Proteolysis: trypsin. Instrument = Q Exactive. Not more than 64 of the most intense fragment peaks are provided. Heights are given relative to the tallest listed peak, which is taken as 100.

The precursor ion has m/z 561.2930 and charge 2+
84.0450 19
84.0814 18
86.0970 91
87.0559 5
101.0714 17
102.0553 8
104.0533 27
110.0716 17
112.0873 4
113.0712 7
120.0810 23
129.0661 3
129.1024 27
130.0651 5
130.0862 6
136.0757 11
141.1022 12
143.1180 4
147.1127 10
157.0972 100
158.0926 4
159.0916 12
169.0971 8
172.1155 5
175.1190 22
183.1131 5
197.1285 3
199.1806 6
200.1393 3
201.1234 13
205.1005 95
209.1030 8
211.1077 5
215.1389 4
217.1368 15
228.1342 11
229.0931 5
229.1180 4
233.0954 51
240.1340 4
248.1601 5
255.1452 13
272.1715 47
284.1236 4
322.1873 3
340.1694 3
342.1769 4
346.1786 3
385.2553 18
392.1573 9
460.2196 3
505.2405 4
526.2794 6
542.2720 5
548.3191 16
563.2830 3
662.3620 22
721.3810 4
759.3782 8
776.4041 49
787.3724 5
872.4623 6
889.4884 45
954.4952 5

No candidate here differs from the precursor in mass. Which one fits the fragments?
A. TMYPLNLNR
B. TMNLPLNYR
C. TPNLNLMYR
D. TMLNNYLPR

TMLNNYLPR, candidate D. Matched b and y ions by option: 3 for A, 5 for B, 1 for C and 10 for D.

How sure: 0.99
Fragment annotation:
imm. L/I 86.0970
imm. N 87.0559
imm. M 104.0533
imm. R-NH3 112.0873
imm. Y 136.0757
y1-NH3 158.0926
y1 175.1190
internal LN-CO 200.1393
a2 205.1005
internal LN 228.1342
internal NN 229.0931
b2 233.0954
y2-NH3 255.1452
y2 272.1715
internal LNN 342.1769
b3 346.1786
y3 385.2553
internal NNY 392.1573
b4 460.2196
internal LNNY 505.2405
y4 548.3191
y5 662.3620
y6-NH3 759.3782
y6 776.4041
y7-NH3 872.4623
y7 889.4884